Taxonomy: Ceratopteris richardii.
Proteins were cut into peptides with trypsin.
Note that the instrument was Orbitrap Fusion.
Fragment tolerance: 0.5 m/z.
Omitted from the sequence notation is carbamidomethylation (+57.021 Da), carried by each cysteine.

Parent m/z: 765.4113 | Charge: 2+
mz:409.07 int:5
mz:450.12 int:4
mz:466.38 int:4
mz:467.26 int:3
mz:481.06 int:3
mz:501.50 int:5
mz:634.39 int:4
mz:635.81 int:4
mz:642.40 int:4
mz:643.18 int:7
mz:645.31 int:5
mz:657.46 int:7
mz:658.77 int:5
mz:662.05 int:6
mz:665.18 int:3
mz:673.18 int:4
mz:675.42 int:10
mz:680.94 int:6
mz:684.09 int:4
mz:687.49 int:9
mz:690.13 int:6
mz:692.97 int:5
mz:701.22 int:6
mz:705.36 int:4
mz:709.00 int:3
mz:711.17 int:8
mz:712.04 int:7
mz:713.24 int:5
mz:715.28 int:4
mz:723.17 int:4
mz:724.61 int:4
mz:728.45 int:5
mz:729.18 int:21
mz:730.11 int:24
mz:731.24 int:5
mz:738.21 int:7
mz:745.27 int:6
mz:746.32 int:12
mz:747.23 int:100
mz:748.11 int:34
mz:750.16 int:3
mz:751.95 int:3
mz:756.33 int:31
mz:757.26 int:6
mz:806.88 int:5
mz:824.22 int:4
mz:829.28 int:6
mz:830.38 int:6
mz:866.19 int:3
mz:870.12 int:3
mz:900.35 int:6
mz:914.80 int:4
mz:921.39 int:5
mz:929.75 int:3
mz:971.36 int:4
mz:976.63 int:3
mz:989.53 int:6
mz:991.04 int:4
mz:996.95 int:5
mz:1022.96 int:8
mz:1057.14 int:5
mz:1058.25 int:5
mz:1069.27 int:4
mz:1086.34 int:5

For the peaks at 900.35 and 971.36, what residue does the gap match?
Between the peaks lies a gap of 71.01, matching alanine (A), for which the residue mass is 71.04.

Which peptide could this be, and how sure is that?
{"QSDIDAAVSALQALK": "99%"}

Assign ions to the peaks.
643.18 → y6
684.09 → b7-NH3
730.11 → y7
731.24 → y7 M+1
756.33 → precursor-H2O^2+
829.28 → y8
900.35 → y9
971.36 → y10
1086.34 → y11

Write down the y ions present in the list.
y6, y7, y8, y9, y10 and y11.

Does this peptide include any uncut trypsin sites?
It has none.

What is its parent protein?
glycine--tRNA ligase (KP509_20G009400, A0A8T2SFW8), residues 36 to 50.

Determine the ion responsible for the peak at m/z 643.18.
It is y6 at m/z 643.18: the last 6 residues (ALQALK), charge 1+.